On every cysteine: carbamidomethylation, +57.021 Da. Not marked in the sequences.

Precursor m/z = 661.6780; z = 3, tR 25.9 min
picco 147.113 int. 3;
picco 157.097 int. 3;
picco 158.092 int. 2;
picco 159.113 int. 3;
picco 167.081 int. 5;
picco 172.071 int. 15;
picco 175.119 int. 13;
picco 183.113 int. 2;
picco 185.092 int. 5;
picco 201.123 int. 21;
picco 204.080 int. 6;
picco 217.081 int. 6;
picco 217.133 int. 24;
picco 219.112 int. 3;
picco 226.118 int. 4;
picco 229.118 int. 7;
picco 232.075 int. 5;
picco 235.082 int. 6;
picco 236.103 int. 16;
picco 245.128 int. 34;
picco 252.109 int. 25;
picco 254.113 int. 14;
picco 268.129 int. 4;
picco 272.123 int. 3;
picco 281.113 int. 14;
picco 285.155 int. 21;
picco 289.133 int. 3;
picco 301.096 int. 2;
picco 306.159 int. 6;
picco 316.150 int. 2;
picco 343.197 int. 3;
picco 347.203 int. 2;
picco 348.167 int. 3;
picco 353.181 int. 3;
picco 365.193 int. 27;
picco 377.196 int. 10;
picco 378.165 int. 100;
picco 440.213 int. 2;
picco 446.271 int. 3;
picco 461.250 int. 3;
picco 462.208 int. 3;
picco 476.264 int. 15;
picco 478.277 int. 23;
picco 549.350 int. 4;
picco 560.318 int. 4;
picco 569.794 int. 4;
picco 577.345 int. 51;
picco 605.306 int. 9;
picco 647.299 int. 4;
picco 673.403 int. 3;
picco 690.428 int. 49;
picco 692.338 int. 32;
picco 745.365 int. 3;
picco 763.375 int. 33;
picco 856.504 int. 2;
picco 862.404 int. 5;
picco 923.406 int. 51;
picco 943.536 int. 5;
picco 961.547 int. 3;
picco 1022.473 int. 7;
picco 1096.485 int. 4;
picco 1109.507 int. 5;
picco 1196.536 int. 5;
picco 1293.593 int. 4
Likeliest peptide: NHLLVIPSSVCASEVAMR
Certainty: 99%
Modified residues: only the fixed ones
Elemental formula: C84H143N25O26S2
Calculated monoisotopic mass: 1982.0078 Da
Error: +2.2 ppm
Matched intensity: 64%
Measured neutral mass: 1982.012 Da
Residues the ladder does not order: N1-H2
Annotation:
157.097 → int. PS-CO
158.092 → y1-NH3
167.081 → int. PS-H2O
175.119 → y1
185.092 → int. PS
201.123 → int. EV-CO
204.080 → int. CA-CO
217.081 → int. SE
229.118 → int. EV
232.075 → int. CA
235.082 → b2-NH3
252.109 → b2
254.113 → int. PSS-H2O
272.123 → int. PSS
289.133 → y2-NH3
306.159 → y2
316.150 → int. SEV
348.167 → b3-NH3
365.193 → b3
377.196 → y3
461.250 → b4-NH3
462.208 → y8++
476.264 → y4
478.277 → b4
549.350 → a5
560.318 → b5-NH3
577.345 → b5
605.306 → y5
647.299 → y12++
673.403 → b6-NH3
690.428 → b6
692.338 → y6
745.365 → y7-H2O
763.375 → y7
856.504 → b8-H2O
923.406 → y8
943.536 → b9-H2O
961.547 → b9
1022.473 → y9
1109.507 → y10
1196.536 → y11
1293.593 → y12

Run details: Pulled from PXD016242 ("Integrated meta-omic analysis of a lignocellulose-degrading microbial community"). The protease used was trypsin. The measurements used Q Exactive as the mass spectrometer and HCD for fragmentation.